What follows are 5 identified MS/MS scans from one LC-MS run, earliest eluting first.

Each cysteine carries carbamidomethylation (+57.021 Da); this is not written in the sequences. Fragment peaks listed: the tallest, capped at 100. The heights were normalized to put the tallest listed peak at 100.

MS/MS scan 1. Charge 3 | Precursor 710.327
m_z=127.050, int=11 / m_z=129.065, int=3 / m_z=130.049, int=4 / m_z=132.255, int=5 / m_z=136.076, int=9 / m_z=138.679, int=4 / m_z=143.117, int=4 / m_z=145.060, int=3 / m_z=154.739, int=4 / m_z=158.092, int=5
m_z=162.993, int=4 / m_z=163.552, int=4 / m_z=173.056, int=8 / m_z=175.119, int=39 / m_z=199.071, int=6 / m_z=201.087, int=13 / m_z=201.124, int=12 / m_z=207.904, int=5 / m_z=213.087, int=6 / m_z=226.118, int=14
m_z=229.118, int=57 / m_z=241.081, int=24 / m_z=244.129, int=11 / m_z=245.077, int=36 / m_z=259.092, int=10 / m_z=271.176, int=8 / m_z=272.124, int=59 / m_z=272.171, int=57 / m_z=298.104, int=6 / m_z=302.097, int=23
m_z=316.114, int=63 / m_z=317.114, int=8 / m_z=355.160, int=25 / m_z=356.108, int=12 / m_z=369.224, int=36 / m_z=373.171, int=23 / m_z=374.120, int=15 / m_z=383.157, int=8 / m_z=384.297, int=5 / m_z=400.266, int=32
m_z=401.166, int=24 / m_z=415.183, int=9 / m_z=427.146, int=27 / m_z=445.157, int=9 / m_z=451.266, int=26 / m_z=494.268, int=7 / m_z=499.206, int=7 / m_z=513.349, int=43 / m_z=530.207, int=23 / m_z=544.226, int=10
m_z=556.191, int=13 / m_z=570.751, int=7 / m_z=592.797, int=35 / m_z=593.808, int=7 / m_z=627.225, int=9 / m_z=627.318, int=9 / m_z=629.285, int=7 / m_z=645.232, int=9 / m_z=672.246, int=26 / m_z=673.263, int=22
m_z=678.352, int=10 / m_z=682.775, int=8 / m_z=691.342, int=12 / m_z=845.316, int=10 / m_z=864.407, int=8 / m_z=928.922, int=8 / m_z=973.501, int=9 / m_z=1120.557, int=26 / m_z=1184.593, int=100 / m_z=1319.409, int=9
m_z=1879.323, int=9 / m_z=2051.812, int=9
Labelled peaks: 175.12 y1 +R, 272.17 y2 +P, 400.27 y3 +K, 513.35 y4 +I, 1184.59 y10, 592.80 y10++, 864.41 y15++, 173.06 b2 +GD, 272.12 b3 +V, 401.17 b4 +E, 530.21 b5 +E, 645.23 b6 +D, 845.32 b8 +EA, 158.09 y1-NH3, 383.16 b4-H2O, 627.23 b6-H2O, 145.06 a2, 244.13 a3, 373.17 a4, 298.10 internal-DEA-H2O, 316.11 internal-DEA, 356.11 internal-EED-H2O, 374.12 internal-EED, 415.18 internal-DEAV, 445.16 internal-EDEA, 672.25 internal-PDSEQD
Top hit: GDVEEDEAVPDSEQDIKPR picked at isotope +1
Confidence in the match: strong
Elemental formula: C87H138N24O38

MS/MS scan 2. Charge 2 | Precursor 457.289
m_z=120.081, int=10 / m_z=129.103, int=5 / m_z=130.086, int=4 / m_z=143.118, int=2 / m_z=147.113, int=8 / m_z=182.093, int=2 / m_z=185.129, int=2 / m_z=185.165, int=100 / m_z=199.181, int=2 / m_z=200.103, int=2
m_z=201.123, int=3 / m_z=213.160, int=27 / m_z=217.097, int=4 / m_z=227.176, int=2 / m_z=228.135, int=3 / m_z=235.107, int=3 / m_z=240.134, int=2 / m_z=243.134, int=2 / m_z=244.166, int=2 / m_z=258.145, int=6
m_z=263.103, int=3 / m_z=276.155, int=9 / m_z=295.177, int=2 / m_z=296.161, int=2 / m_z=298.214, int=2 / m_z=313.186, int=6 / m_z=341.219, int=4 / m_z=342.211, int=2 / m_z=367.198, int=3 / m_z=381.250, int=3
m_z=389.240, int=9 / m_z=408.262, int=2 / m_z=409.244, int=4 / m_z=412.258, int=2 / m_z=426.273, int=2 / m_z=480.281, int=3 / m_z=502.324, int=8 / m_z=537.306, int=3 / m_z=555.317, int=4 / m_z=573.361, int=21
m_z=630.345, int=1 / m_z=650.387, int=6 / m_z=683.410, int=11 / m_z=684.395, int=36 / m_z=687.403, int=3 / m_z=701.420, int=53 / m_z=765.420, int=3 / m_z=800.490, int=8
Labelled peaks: 147.11 y1 +K, 276.16 y2 +E, 389.24 y3 +L, 502.32 y4 +L, 573.36 y5 +A, 701.42 y6 +Q, 800.49 y7 +V, 213.16 b2 +LV, 341.22 b3 +Q, 412.26 b4 +A, 129.10 y1-H2O, 130.09 y1-NH3, 258.15 y2-H2O, 683.41 y6-H2O, 684.40 y6-NH3, 342.21 y6-H2O++, 185.17 a2, 185.13 internal-AL, 199.18 internal-LL-CO, 200.10 internal-QA, 227.18 internal-LL, 228.14 internal-VQ, 243.13 internal-LE, 298.21 internal-ALL, 313.19 internal-QAL, 426.27 internal-QALL
Top hit: LVQALLEK
Confidence in the match: very strong
Elemental formula: C42H76N10O12

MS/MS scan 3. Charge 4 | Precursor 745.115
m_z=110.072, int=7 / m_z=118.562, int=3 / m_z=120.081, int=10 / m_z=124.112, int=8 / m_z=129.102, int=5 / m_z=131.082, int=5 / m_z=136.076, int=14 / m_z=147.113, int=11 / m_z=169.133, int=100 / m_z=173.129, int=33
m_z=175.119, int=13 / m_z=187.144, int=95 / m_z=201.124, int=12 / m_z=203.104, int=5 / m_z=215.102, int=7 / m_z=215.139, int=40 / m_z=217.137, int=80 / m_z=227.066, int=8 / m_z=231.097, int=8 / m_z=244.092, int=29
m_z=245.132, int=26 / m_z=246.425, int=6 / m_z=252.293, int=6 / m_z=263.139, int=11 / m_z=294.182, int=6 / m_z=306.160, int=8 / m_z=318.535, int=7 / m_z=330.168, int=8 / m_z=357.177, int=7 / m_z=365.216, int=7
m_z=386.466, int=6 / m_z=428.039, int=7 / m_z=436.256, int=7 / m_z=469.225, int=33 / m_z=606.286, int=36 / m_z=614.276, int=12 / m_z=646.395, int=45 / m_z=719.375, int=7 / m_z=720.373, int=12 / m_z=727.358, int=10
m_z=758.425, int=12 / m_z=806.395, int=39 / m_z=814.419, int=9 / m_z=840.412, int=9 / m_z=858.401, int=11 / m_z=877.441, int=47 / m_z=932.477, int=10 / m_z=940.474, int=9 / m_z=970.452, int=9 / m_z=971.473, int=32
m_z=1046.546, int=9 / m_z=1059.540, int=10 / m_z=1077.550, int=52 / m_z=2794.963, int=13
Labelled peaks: 175.12 y1 +R, 306.16 y2 +M, 469.23 y3 +Y, 606.29 y4 +H, 719.38 y5 +I, 806.40 y6 +S, 877.44 y7 +A, 1077.55 y9 +SL, 245.13 b2 +LM, 858.40 b7, 971.47 b8 +L, 1059.54 y9-H2O, 217.14 a2, 173.13 internal-VT-CO, 201.12 internal-VT, 203.10 internal-TE-CO, 215.10 internal-DV, 231.10 internal-TE, 244.09 internal-QD, 330.17 internal-VTE, 357.18 internal-LQD, 110.07 imm H, 120.08 imm F, 136.08 imm Y, 720.37 y5 13C
Top hit: LMSFHQNLQDVTEDQLSLASIHYMR picked at isotope +1
Confidence in the match: strong
Elemental formula: C129H202N36O41S2

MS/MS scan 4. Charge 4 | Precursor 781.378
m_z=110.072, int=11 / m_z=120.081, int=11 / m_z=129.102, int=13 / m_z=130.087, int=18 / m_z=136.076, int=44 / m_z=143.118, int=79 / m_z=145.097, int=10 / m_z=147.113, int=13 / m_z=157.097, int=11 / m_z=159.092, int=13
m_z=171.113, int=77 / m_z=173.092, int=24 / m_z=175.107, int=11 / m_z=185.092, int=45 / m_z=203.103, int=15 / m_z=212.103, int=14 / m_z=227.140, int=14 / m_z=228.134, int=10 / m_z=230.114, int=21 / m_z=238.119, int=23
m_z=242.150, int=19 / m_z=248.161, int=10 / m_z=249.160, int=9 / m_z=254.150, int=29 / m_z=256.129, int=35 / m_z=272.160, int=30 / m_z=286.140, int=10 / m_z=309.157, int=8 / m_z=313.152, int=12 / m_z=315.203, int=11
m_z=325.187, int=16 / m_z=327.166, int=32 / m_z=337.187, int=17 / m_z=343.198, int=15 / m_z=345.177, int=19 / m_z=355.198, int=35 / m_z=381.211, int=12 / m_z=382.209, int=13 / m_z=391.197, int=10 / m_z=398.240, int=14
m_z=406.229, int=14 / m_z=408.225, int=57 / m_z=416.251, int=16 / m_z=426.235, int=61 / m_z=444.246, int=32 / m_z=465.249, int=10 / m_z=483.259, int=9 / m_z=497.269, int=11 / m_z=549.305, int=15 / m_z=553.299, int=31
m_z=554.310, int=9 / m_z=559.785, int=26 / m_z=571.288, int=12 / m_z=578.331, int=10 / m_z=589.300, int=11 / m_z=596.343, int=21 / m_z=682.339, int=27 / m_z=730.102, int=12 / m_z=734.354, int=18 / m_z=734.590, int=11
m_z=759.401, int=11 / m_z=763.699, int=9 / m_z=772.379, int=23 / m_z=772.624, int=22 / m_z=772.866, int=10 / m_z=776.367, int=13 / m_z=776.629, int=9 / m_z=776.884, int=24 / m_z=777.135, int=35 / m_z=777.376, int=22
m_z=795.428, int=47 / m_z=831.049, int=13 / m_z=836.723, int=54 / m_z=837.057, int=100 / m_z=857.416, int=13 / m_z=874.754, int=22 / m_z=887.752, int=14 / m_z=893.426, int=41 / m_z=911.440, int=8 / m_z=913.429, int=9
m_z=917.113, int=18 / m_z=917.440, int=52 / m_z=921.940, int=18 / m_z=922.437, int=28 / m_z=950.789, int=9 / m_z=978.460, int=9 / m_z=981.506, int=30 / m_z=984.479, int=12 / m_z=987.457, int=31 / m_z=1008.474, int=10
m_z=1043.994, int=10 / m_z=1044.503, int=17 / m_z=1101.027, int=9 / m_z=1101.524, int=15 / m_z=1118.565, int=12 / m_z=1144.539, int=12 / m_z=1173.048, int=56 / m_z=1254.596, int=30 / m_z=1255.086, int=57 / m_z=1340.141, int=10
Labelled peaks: 147.11 y1 +K, 248.16 y2 +T, 406.23 y4 +SA, 553.30 y5 +F, 682.34 y6 +E, 795.43 y7 +L, 981.51 y8 +W, 1118.57 y9 +H, 559.79 y9++, 857.42 y14++, 921.94 y15++ +E, 987.46 y16++ +M, 1043.99 y17++ +L, 1101.03 y18++ +N, 734.35 y18+++, 1144.54 y19++ +S, 1173.05 y20++ +G, 1254.60 y21++ +Y, 836.72 y21+++, 893.43 y23+++ +GL, 917.11 y24+++ +A, 950.79 y25+++ +T, 984.48 y26+++ +T, 171.11 b2 +VA, 272.16 b3 +T, 444.25 b5 +TA, 776.37 b21+++, 129.10 y1-H2O, 130.09 y1-NH3, 913.43 y15-NH3++, 978.46 y16-H2O++, 254.15 b3-H2O, 355.20 b4-H2O, 426.24 b5-H2O, 483.26 b6-H2O, 596.34 b7-H2O, 759.40 b8-H2O, 143.12 a2, 416.25 a5, 776.63 precursor-H2O++++, 776.88 precursor-NH3++++, 145.10 internal-AT-CO, 173.09 internal-AT, 175.11 internal-TT-CO, 185.09 internal-TT-H2O, 203.10 internal-TT, 212.10 internal-TAG-H2O, 228.13 internal-NL, 230.11 internal-TAG, 242.15 internal-AGL, 343.20 internal-TAGL, 345.18 internal-ATTA, 391.20 internal-GLYG, 110.07 imm H, 120.08 imm F, 136.08 imm Y, 159.09 imm W, 777.14 precursor-NH3++++ 13C, 837.06 y21+++ 13C, 917.44 y24+++ 13C, 922.44 y15++ 13C, 1044.50 y17++ 13C, 1101.52 y18++ 13C
Top hit: VATTAGLYGSNLMEHTEIDHWLEFSATK picked at isotope +1
Confidence in the match: strong
Elemental formula: C139H209N35O45S

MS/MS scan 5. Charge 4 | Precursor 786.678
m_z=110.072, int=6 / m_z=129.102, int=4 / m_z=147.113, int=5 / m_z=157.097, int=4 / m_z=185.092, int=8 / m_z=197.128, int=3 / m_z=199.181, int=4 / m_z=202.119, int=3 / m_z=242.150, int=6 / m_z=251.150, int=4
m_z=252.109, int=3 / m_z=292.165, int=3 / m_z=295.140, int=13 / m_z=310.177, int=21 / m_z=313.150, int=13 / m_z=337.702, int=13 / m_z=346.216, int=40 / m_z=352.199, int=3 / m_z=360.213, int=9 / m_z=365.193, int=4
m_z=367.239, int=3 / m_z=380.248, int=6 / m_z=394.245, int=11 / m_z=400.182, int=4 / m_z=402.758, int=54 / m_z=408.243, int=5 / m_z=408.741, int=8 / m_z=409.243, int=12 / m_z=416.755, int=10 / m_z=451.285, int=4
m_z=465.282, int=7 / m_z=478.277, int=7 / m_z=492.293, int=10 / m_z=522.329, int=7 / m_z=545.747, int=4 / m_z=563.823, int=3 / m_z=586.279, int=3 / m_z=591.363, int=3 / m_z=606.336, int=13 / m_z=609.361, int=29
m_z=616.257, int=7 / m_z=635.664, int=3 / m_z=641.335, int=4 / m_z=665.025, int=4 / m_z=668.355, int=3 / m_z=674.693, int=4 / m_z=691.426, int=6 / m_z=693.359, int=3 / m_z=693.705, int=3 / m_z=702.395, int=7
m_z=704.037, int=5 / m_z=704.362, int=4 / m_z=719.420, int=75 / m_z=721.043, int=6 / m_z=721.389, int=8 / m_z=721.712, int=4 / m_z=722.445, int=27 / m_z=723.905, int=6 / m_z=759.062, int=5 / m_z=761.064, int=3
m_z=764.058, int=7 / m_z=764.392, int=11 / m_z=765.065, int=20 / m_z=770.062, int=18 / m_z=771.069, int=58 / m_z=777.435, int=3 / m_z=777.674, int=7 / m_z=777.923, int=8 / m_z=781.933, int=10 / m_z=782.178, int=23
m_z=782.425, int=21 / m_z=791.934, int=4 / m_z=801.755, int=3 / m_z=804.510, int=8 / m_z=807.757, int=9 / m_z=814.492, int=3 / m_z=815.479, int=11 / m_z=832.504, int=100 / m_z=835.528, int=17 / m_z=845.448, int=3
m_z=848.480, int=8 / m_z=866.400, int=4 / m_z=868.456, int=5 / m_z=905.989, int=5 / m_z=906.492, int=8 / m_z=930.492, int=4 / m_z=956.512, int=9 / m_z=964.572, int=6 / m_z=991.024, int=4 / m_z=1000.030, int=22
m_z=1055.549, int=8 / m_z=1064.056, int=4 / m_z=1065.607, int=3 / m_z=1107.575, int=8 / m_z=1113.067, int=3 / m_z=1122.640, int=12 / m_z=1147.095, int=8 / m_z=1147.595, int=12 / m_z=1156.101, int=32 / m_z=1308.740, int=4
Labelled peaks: 147.11 y1 +K, 310.18 y2 +Y, 409.24 y3 +V, 522.33 y4 +L, 609.36 y5 +S, 722.45 y6 +L, 835.53 y7 +L, 964.57 y8 +E, 1122.64 y10 +GT, 1308.74 y12 +SV, 791.93 y14++ +HH, 848.48 y15++ +L, 905.99 y16++ +D, 956.51 y17++ +T, 1000.03 y18++ +S, 1064.06 y19++ +Q, 1107.58 y20++ +S, 1156.10 y21++ +P, 771.07 y21+++, 242.15 b3 +AGL, 492.29 b5 +LH, 606.34 b6 +N, 719.42 b7 +I, 360.21 b7++, 832.50 b8 +L, 416.76 b8++, 465.28 b9++ +P, 641.34 b18+++, 693.36 b20+++ +VG, 770.06 b22+++ +TE, 807.76 b23+++ +L, 845.45 b24+++ +L, 129.10 y1-H2O, 292.17 y2-H2O, 991.02 y18-H2O++, 1055.55 y19-NH3++, 1147.10 y21-H2O++, 1147.60 y21-NH3++, 702.40 b7-NH3, 814.49 b8-H2O, 815.48 b8-NH3, 408.24 b8-NH3++, 563.82 b11-H2O++, 691.43 a7, 804.51 a8, 781.93 precursor-H2O++++, 782.18 precursor-NH3++++, 157.10 internal-VG, 185.09 internal-PS, 251.15 internal-LH, 252.11 internal-HN, 295.14 internal-PSQ-H2O, 313.15 internal-PSQ, 365.19 internal-LHN, 400.18 internal-PSQS, 478.28 internal-LLHN, 616.26 internal-PSQSTD, 110.07 imm H, 782.43 precursor-NH3++++ 13C, 906.49 y16++ 13C
Top hit: AGLLHNILPSQSTDLHHSVGTELLSLVYK picked at isotope +1
Confidence in the match: strong
Elemental formula: C141H228N38O43

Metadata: Sample from Homo sapiens. Digestion: trypsin. Frag. method: HCD.